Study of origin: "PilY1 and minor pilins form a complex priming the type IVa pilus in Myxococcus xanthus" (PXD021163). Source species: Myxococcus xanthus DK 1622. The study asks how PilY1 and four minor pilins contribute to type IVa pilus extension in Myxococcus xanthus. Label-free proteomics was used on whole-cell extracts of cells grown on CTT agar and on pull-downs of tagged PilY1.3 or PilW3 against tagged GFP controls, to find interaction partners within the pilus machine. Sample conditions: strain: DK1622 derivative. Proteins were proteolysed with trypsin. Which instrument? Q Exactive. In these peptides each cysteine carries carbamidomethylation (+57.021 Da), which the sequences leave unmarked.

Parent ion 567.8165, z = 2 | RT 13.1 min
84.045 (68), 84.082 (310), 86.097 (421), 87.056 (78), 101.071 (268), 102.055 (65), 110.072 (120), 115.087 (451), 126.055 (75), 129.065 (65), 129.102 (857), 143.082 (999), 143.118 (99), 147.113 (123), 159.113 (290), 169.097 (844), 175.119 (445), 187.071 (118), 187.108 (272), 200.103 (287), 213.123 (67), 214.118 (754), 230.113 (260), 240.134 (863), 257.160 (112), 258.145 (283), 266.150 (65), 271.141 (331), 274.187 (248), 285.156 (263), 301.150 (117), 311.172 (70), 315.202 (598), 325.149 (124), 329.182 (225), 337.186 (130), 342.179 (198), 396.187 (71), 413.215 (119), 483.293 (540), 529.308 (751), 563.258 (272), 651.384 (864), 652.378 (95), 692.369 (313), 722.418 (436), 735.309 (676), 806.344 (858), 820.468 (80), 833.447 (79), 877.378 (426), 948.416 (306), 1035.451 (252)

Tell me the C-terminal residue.
Lysine (K).

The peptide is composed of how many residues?
The peptide has 13 residues.

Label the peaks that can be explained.
- 143.08: b2
- 651.38: y7
- 240.13: APA internal
- 129.10: y1-H2O
- 214.12: b3
- 315.20: y3
- 483.29: y5
- 115.09: a2
- 722.42: y8
- 271.14: AAQ internal
- 84.08: imm(K-NH3)
- 101.07: imm(Q)
- 285.16: b4
- 342.18: AAAQ internal
- 337.19: APAP internal
- 147.11: y1
- 413.22: b5
- 257.16: a4
- 833.45: y9-NH3
- 396.19: b5-NH3
- 84.05: imm(Q-NH3)
- 266.15: PAP internal

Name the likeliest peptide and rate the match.
AAAAQAPAPAPAK
Match confidence: secure
Other contenders: n/a
Probable co-eluting peptide: VSAAAGDCEVR/2 at m/z 567.76, with y1 175.12, b2 187.11, b3 258.15, y2 274.19, b4 329.18, y4 563.26, y6 735.31, y7 806.34, y8 877.38, y9 948.42, y10 1035.45